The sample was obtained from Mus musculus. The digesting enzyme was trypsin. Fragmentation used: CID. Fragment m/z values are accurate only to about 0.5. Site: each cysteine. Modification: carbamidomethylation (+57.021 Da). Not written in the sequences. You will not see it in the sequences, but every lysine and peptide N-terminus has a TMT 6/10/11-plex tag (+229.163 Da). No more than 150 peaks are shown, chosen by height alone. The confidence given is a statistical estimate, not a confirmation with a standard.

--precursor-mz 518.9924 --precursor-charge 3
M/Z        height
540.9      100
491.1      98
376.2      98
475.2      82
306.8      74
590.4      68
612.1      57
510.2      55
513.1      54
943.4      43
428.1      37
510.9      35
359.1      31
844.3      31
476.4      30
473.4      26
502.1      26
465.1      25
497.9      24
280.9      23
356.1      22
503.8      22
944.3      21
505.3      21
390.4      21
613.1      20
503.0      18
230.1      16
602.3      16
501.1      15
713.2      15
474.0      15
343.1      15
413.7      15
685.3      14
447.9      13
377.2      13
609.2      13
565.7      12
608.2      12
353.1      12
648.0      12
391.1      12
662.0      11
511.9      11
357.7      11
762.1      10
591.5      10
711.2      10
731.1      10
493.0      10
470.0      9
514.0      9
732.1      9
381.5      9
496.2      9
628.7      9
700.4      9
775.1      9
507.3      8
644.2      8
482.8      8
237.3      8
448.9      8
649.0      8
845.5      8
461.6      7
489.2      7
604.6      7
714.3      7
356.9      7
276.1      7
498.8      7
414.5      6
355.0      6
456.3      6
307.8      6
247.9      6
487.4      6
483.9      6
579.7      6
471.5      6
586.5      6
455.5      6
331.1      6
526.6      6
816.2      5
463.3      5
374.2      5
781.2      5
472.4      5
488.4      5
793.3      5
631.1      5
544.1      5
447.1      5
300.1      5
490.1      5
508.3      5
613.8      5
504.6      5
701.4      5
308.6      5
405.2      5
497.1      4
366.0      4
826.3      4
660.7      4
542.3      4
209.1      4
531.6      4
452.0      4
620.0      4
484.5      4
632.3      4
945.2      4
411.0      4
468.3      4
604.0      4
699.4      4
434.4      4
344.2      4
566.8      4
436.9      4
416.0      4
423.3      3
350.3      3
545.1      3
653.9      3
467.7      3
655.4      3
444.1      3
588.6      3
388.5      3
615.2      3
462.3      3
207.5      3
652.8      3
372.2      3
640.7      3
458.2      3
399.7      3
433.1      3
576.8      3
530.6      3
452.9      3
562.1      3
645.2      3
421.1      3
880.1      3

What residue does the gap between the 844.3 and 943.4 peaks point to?
The gap equals 99.1 and corresponds to valine (V), which has a residue mass of 99.1.

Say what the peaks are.
y1 +K (376.2), y2 +V (475.2), y3 +H (612.1), y3^2 (306.8), y4 +V (711.2), y4^2 (356.1), b4 (644.2), b6 +SL (844.3), b7 +V (943.4), b8^2 +H (540.9), b9^2 +V (590.4), y1-17 (359.1), y1+i (377.2), y3+i (613.1), b4+i (645.2), b6+i (845.5), b7+i (944.3)

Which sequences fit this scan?
DSVLSLVHVK, secure, 98%

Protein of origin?
C-Jun-amino-terminal kinase-interacting protein 3 (Mapk8ip3, Q9ESN9), residues 1001 to 1010 (not unique: other genes encoding it, 1).

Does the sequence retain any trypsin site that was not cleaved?
There are none.

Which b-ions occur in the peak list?
b4, b6, b7, b8 and b9.